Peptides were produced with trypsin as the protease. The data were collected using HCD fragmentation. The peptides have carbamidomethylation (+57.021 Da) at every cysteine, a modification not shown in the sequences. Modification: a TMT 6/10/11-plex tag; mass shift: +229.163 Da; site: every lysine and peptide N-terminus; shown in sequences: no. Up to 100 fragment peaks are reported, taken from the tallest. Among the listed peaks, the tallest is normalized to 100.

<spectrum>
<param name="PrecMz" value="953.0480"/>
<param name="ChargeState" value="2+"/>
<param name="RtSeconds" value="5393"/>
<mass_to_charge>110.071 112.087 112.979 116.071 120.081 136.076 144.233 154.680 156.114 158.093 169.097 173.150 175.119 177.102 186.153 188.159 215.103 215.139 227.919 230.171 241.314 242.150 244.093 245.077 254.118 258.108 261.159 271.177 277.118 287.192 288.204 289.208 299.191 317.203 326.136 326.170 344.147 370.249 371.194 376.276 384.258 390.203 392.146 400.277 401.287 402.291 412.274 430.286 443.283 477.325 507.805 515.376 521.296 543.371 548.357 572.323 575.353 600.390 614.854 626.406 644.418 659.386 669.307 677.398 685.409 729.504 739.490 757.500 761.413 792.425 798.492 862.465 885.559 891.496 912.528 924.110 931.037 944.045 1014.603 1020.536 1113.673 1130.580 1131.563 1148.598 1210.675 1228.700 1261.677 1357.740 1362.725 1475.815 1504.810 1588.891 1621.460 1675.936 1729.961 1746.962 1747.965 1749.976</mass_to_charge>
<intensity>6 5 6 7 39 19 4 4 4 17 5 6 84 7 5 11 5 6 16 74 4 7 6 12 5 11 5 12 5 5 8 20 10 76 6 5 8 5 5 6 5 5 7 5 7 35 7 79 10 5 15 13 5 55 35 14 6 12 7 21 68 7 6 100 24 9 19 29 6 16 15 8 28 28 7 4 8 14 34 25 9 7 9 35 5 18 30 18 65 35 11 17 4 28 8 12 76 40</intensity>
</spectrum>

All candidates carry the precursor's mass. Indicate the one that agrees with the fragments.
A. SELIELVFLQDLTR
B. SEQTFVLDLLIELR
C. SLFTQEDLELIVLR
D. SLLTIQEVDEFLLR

Option D: SLLTIQEVDEFLLR.

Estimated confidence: firm
Labelled peaks:
112.087: immonium R-NH3
120.081: immonium F
158.093: y1-NH3
175.119: y1
215.103: int. VD
215.139: int. LT
230.171: cleaved tag
242.150: int. IQ
245.077: int. DE
258.108: int. QE
261.159: int. FL
271.177: y2-NH3
277.118: int. EF
288.204: y2
289.208: a1
317.203: b1
326.136: int. EVD-H2O
344.147: int. EVD
371.194: int. IQE
384.258: y3-NH3
390.203: int. EFL
392.146: int. DEF
401.287: y3
402.291: a2
412.274: b2-H2O
430.286: b2
515.376: a3
543.371: b3
548.357: y4
626.406: b4-H2O
644.418: b4
659.386: y5-H2O
677.398: y5
729.504: a5
739.490: b5-H2O
757.500: b5
792.425: y6
885.559: b6
891.496: y7
944.045: precursor-H2O^2
1014.603: b7
1020.536: y8
1113.673: b8
1130.580: y9-H2O
1131.563: y9-NH3
1148.598: y9
1228.700: b9
1261.677: y10
1357.740: b10
1362.725: y11
1475.815: y12
1504.810: b11
1588.891: y13